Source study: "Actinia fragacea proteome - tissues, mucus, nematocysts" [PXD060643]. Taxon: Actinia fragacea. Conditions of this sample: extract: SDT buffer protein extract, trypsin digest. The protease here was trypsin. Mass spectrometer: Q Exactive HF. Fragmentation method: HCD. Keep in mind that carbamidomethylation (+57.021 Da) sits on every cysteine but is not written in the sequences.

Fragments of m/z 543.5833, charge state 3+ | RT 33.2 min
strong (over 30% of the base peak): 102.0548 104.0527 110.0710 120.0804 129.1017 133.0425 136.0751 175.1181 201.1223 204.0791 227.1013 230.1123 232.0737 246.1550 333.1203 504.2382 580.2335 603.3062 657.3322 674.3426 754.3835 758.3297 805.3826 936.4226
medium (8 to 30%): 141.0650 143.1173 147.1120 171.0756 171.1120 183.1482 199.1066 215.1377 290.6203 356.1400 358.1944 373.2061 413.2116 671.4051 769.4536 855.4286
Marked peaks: 175.1181 is y1; 246.1550 is y2; 504.2382 is y4; 603.3062 is y5; 674.3426 is y6; 805.3826 is y7; 936.4226 is y8; 758.3297 is y13^2; 183.1482 is a2; 580.2335 is internal PETDH; 102.0548 is E immonium; 104.0527 is M immonium; 110.0710 is H immonium
Best candidate: LPETDHMMAVEEAR
Match confidence: high, 99%
Modifications: none
Molecular formula: C67H109N19O24S2
Calculated mass: 1627.7334 Da
Precursor mass error: -3.3 ppm
Backbone bonds with an ion: 8 of 13
Protein match: Reticulocalbin-3 (LOC116294961, A0A6P8HQ76)
Protein positions: 254-267
Measured neutral mass: 1627.728 Da